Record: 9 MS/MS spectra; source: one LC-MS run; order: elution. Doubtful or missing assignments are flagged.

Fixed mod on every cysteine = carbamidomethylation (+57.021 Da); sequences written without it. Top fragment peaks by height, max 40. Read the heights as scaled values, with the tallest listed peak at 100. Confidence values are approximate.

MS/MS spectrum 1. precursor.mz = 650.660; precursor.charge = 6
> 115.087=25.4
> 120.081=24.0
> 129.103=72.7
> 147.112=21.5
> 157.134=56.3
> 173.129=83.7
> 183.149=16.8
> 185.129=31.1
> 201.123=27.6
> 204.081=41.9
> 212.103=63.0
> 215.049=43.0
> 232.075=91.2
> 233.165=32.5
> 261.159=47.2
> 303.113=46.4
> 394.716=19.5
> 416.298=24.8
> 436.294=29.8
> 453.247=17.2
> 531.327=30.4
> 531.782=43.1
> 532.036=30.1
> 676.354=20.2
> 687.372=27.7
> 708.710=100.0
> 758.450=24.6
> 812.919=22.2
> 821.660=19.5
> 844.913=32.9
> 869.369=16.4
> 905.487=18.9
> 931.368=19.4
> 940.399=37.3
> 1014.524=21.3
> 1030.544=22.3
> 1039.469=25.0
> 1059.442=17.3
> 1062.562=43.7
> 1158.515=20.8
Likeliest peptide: ACALSIEESCRPGDKVPPIKPNAGEESVM(ox)NLDKLR isolated at M+2 0.90
Annotated peaks:
> 115.087=25.4 [?]
> 120.081=24.0 [?]
> 129.103=72.7 [?]
> 147.112=21.5 [?]
> 157.134=56.3 [?]
> 173.129=83.7 [?]
> 183.149=16.8 [?]
> 185.129=31.1 [?]
> 201.123=27.6 [?]
> 204.081=41.9 [a2]
> 212.103=63.0 [?]
> 215.049=43.0 [?]
> 232.075=91.2 [b2]
> 233.165=32.5 [?]
> 261.159=47.2 [?]
> 303.113=46.4 [b3]
> 394.716=19.5 [?]
> 416.298=24.8 [y3]
> 436.294=29.8 [internal PPIK]
> 453.247=17.2 [y7^2]
> 531.327=30.4 [y4]
> 531.782=43.1 [?]
> 532.036=30.1 [?]
> 676.354=20.2 [y18^3]
> 687.372=27.7 [?]
> 708.710=100.0 [y19^3]
> 758.450=24.6 [y6]
> 812.919=22.2 [y15-CH4SO^2]
> 821.660=19.5 [?]
> 844.913=32.9 [y15^2]
> 869.369=16.4 [?]
> 905.487=18.9 [y7]
> 931.368=19.4 [?]
> 940.399=37.3 [?]
> 1014.524=21.3 [?]
> 1030.544=22.3 [?]
> 1039.469=25.0 [?]
> 1059.442=17.3 [?]
> 1062.562=43.7 [y19^2]
> 1158.515=20.8 [?]

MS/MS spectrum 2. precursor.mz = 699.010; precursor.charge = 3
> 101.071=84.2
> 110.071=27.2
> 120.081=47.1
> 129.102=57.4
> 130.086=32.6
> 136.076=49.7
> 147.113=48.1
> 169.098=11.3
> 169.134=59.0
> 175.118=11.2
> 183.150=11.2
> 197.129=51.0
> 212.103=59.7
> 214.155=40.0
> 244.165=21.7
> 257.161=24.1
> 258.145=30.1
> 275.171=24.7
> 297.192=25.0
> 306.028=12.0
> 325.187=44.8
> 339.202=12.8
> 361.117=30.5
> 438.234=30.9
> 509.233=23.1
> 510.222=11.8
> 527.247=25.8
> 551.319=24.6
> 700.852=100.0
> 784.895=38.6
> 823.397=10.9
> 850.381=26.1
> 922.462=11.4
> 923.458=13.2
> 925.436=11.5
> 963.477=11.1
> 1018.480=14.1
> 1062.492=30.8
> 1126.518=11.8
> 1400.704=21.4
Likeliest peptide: (+26)-LGQSDPAPLQHQMDIYQK 0.90
Annotated peaks:
> 101.071=84.2 [imm Q]
> 110.071=27.2 [imm H]
> 120.081=47.1 [?]
> 129.102=57.4 [y1-H2O]
> 130.086=32.6 [y1-NH3]
> 136.076=49.7 [imm Y]
> 147.113=48.1 [y1]
> 169.098=11.3 [internal PA]
> 169.134=59.0 [a2]
> 175.118=11.2 [?]
> 183.150=11.2 [?]
> 197.129=51.0 [b2]
> 212.103=59.7 [?]
> 214.155=40.0 [?]
> 244.165=21.7 [?]
> 257.161=24.1 [y2-H2O]
> 258.145=30.1 [y2-NH3]
> 275.171=24.7 [y2]
> 297.192=25.0 [a3]
> 306.028=12.0 [?]
> 325.187=44.8 [b3]
> 339.202=12.8 [internal PLQ]
> 361.117=30.5 [?]
> 438.234=30.9 [y3]
> 509.233=23.1 [b5-H2O]
> 510.222=11.8 [b5-NH3]
> 527.247=25.8 [b5]
> 551.319=24.6 [y4]
> 700.852=100.0 [y11^2]
> 784.895=38.6 [y13^2]
> 823.397=10.9 [?]
> 850.381=26.1 [?]
> 922.462=11.4 [?]
> 923.458=13.2 [?]
> 925.436=11.5 [y7]
> 963.477=11.1 [?]
> 1018.480=14.1 [?]
> 1062.492=30.8 [y8]
> 1126.518=11.8 [?]
> 1400.704=21.4 [y11]

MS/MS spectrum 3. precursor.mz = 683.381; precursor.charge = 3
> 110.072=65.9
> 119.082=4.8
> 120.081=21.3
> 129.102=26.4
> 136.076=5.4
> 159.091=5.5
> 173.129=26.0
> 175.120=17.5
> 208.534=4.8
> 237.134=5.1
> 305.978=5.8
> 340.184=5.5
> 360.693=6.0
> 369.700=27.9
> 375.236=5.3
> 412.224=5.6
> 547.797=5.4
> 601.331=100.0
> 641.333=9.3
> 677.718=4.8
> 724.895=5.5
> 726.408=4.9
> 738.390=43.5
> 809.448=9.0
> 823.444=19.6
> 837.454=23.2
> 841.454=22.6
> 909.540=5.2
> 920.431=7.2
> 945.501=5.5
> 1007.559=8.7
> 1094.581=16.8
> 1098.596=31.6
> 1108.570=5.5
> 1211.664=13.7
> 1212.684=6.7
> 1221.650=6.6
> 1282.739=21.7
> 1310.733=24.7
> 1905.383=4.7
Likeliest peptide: (ac)-RAGLGSGLSLSGLVHPELSR 0.60
Annotated peaks:
> 110.072=65.9 [imm H]
> 119.082=4.8 [?]
> 120.081=21.3 [?]
> 129.102=26.4 [?]
> 136.076=5.4 [?]
> 159.091=5.5 [?]
> 173.129=26.0 [?]
> 175.120=17.5 [y1]
> 208.534=4.8 [?]
> 237.134=5.1 [internal VH]
> 305.978=5.8 [?]
> 340.184=5.5 [internal PEL]
> 360.693=6.0 [y6-H2O^2]
> 369.700=27.9 [y6^2]
> 375.236=5.3 [y3]
> 412.224=5.6 [b9-H2O^2]
> 547.797=5.4 [y10^2]
> 601.331=100.0 [y5]
> 641.333=9.3 [b7]
> 677.718=4.8 [?]
> 724.895=5.5 [?]
> 726.408=4.9 [?]
> 738.390=43.5 [y6]
> 809.448=9.0 [?]
> 823.444=19.6 [b9-H2O]
> 837.454=23.2 [y7]
> 841.454=22.6 [b9]
> 909.540=5.2 [?]
> 920.431=7.2 [?]
> 945.501=5.5 [?]
> 1007.559=8.7 [y9]
> 1094.581=16.8 [y10]
> 1098.596=31.6 [b12]
> 1108.570=5.5 [?]
> 1211.664=13.7 [b13]
> 1212.684=6.7 [?]
> 1221.650=6.6 [?]
> 1282.739=21.7 [a14]
> 1310.733=24.7 [b14]
> 1905.383=4.7 [?]

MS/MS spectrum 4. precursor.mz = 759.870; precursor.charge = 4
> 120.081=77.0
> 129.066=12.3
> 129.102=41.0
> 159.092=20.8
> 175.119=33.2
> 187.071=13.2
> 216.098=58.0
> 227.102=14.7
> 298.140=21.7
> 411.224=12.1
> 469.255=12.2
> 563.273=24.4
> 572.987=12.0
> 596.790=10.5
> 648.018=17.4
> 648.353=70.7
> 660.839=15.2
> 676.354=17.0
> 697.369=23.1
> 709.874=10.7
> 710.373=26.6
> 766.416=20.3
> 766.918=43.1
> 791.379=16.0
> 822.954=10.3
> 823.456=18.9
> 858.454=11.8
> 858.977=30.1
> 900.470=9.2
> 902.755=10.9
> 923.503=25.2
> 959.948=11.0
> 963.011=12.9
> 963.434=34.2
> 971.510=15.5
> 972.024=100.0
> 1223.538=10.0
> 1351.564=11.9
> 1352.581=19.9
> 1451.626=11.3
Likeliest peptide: TNLAM(ox)MRPALPGWKVECVGDDIAWMR isolated at M+3 0.45 or TNLAMM(ox)RPALPGWKVECVGDDIAWMR isolated at M+3 0.40
Annotated peaks, assuming the first:
> 120.081=77.0 [?]
> 129.066=12.3 [?]
> 129.102=41.0 [?]
> 159.092=20.8 [imm W]
> 175.119=33.2 [y1]
> 187.071=13.2 [?]
> 216.098=58.0 [b2]
> 227.102=14.7 [?]
> 298.140=21.7 [?]
> 411.224=12.1 [?]
> 469.255=12.2 [internal PGWK]
> 563.273=24.4 [y4]
> 572.987=12.0 [?]
> 596.790=10.5 [?]
> 648.018=17.4 [?]
> 648.353=70.7 [?]
> 660.839=15.2 [?]
> 676.354=17.0 [y5]
> 697.369=23.1 [?]
> 709.874=10.7 [?]
> 710.373=26.6 [?]
> 766.416=20.3 [?]
> 766.918=43.1 [?]
> 791.379=16.0 [y6]
> 822.954=10.3 [?]
> 823.456=18.9 [?]
> 858.454=11.8 [?]
> 858.977=30.1 [?]
> 900.470=9.2 [?]
> 902.755=10.9 [?]
> 923.503=25.2 [?]
> 959.948=11.0 [y16^2]
> 963.011=12.9 [?]
> 963.434=34.2 [y8]
> 971.510=15.5 [?]
> 972.024=100.0 [?]
> 1223.538=10.0 [?]
> 1351.564=11.9 [y11]
> 1352.581=19.9 [?]
> 1451.626=11.3 [?]

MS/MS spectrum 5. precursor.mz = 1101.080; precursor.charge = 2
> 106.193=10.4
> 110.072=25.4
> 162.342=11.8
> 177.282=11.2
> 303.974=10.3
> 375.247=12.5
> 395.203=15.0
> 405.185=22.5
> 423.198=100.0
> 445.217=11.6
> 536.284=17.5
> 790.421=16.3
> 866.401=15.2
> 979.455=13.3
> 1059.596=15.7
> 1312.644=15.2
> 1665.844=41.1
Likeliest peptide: (ac)-VGSHITGGDIYGIVSENSLIK 0.40
Annotated peaks:
> 106.193=10.4 [?]
> 110.072=25.4 [imm H]
> 162.342=11.8 [?]
> 177.282=11.2 [?]
> 303.974=10.3 [?]
> 375.247=12.5 [?]
> 395.203=15.0 [a4]
> 405.185=22.5 [b4-H2O]
> 423.198=100.0 [b4]
> 445.217=11.6 [?]
> 536.284=17.5 [b5]
> 790.421=16.3 [y7]
> 866.401=15.2 [b9]
> 979.455=13.3 [?]
> 1059.596=15.7 [y10]
> 1312.644=15.2 [b13]
> 1665.844=41.1 [y16]

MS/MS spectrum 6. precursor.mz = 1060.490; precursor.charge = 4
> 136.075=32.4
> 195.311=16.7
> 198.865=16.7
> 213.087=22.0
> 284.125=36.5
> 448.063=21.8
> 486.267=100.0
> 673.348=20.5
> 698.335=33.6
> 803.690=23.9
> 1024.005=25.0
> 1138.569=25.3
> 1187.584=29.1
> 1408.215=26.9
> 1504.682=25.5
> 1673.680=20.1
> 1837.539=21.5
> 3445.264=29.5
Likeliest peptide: CKEINISFIPHESQVYTLDVPDAFYYCYSPDPGNAK isolated at M+1 0.60
Annotated peaks:
> 136.075=32.4 [imm Y]
> 195.311=16.7 [?]
> 198.865=16.7 [?]
> 213.087=22.0 [internal PD]
> 284.125=36.5 [internal PDA]
> 448.063=21.8 [?]
> 486.267=100.0 [y5]
> 673.348=20.5 [?]
> 698.335=33.6 [y7]
> 803.690=23.9 [?]
> 1024.005=25.0 [b17^2]
> 1138.569=25.3 [?]
> 1187.584=29.1 [b20^2]
> 1408.215=26.9 [?]
> 1504.682=25.5 [?]
> 1673.680=20.1 [?]
> 1837.539=21.5 [?]
> 3445.264=29.5 [?]

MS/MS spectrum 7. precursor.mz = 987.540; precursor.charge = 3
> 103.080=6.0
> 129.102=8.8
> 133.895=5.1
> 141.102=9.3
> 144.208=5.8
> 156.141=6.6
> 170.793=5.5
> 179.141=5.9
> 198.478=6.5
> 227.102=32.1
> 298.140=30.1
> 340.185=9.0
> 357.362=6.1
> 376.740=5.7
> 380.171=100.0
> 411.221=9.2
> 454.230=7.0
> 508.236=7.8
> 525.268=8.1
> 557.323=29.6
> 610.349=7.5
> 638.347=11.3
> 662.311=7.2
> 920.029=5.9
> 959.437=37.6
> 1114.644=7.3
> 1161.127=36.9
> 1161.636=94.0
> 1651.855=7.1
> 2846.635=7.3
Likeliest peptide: APEINLPGPMSLIDNTKGQLVVNPEALK isolated at M+2 0.55
Annotated peaks:
> 103.080=6.0 [?]
> 129.102=8.8 [y1-H2O]
> 133.895=5.1 [?]
> 141.102=9.3 [a2]
> 144.208=5.8 [?]
> 156.141=6.6 [?]
> 170.793=5.5 [?]
> 179.141=5.9 [?]
> 198.478=6.5 [?]
> 227.102=32.1 [?]
> 298.140=30.1 [b3]
> 340.185=9.0 [internal PEI]
> 357.362=6.1 [?]
> 376.740=5.7 [?]
> 380.171=100.0 [?]
> 411.221=9.2 [b4]
> 454.230=7.0 [internal PEIN]
> 508.236=7.8 [b5-NH3]
> 525.268=8.1 [b5]
> 557.323=29.6 [y5]
> 610.349=7.5 [a6]
> 638.347=11.3 [b6]
> 662.311=7.2 [?]
> 920.029=5.9 [?]
> 959.437=37.6 [?]
> 1114.644=7.3 [?]
> 1161.127=36.9 [y22^2]
> 1161.636=94.0 [y22^2 13C]
> 1651.855=7.1 [?]
> 2846.635=7.3 [?]

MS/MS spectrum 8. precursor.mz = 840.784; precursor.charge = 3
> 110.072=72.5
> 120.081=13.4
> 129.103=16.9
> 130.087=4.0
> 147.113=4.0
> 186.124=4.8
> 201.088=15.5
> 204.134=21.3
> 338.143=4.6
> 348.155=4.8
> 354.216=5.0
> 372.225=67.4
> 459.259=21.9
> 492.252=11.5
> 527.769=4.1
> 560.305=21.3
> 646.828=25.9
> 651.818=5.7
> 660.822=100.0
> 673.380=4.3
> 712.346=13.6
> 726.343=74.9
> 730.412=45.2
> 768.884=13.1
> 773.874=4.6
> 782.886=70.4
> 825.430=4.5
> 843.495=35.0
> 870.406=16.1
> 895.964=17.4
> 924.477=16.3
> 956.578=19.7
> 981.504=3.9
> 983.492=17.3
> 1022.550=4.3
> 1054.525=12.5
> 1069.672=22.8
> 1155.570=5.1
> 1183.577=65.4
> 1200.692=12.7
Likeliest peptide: (ac)-LARDEGWLAEHMLILGITSPAGK 0.50
Annotated peaks:
> 110.072=72.5 [imm H]
> 120.081=13.4 [?]
> 129.103=16.9 [y1-H2O]
> 130.087=4.0 [y1-NH3]
> 147.113=4.0 [y1]
> 186.124=4.8 [y2-H2O]
> 201.088=15.5 [internal AE]
> 204.134=21.3 [y2]
> 338.143=4.6 [?]
> 348.155=4.8 [?]
> 354.216=5.0 [y4-H2O]
> 372.225=67.4 [y4]
> 459.259=21.9 [y5]
> 492.252=11.5 [b8^2]
> 527.769=4.1 [b9^2]
> 560.305=21.3 [y6]
> 646.828=25.9 [?]
> 651.818=5.7 [b11-H2O^2]
> 660.822=100.0 [b11^2]
> 673.380=4.3 [?]
> 712.346=13.6 [?]
> 726.343=74.9 [b12^2]
> 730.412=45.2 [y8]
> 768.884=13.1 [?]
> 773.874=4.6 [b13-H2O^2]
> 782.886=70.4 [b13^2]
> 825.430=4.5 [?]
> 843.495=35.0 [y9]
> 870.406=16.1 [b7]
> 895.964=17.4 [b15^2]
> 924.477=16.3 [b16^2]
> 956.578=19.7 [y10]
> 981.504=3.9 [?]
> 983.492=17.3 [b8]
> 1022.550=4.3 [b18-H2O^2]
> 1054.525=12.5 [b9]
> 1069.672=22.8 [y11]
> 1155.570=5.1 [?]
> 1183.577=65.4 [b10]
> 1200.692=12.7 [y12]

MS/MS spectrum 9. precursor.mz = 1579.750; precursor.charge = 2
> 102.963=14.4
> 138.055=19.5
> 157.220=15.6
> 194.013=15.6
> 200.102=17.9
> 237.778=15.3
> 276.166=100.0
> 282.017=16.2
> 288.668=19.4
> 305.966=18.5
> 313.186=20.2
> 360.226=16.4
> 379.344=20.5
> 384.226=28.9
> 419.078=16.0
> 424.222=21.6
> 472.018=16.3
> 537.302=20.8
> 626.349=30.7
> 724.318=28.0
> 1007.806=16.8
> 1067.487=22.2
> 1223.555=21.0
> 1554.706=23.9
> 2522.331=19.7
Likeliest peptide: EIAQLAVSWQATAYASEDGVLTEAMMDTR isolated at M+1 0.60
Annotated peaks:
> 102.963=14.4 [?]
> 138.055=19.5 [?]
> 157.220=15.6 [?]
> 194.013=15.6 [?]
> 200.102=17.9 [internal AQ]
> 237.778=15.3 [?]
> 276.166=100.0 [y2]
> 282.017=16.2 [?]
> 288.668=19.4 [?]
> 305.966=18.5 [?]
> 313.186=20.2 [internal IAQ]
> 360.226=16.4 [?]
> 379.344=20.5 [?]
> 384.226=28.9 [internal AQLA]
> 419.078=16.0 [?]
> 424.222=21.6 [b4-H2O]
> 472.018=16.3 [?]
> 537.302=20.8 [b5-H2O]
> 626.349=30.7 [b6]
> 724.318=28.0 [y6]
> 1007.806=16.8 [?]
> 1067.487=22.2 [y9]
> 1223.555=21.0 [y11]
> 1554.706=23.9 [y14]
> 2522.331=19.7 [?]

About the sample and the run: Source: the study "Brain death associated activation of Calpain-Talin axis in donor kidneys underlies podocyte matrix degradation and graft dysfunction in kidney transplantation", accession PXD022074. The sample under study is from Homo sapiens. Experimental condition: run type: fraction series; material: kidney cortex biopsy, pooled; fraction: gel slice 11. The proteins had been digested by trypsin. Analysis was carried out on Q Exactive HF.